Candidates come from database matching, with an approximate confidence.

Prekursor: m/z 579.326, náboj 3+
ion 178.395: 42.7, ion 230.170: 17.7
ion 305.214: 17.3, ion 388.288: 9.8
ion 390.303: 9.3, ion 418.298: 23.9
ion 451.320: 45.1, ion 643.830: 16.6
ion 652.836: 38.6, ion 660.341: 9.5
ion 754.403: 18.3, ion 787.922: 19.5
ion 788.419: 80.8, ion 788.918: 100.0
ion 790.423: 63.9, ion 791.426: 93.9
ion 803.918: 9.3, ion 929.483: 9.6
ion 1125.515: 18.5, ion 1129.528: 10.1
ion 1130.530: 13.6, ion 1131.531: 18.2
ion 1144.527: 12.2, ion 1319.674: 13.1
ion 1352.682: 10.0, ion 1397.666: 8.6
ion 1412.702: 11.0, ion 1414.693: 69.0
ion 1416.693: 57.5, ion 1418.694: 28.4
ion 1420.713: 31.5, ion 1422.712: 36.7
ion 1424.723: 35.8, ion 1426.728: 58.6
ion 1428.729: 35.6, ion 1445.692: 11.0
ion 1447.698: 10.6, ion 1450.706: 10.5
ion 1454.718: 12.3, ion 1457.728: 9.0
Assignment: not identified

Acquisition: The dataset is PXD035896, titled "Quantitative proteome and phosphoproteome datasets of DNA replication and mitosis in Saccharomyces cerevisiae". The sample was sourced from Saccharomyces cerevisiae. Recorded for this sample: strain: W303; material: cells; genotype: wild type; medium: YEPD (yeast extract, peptone, glucose); method: TMT isobaric labelling. The sample was digested using trypsin. Method used for fragmentation: HCD.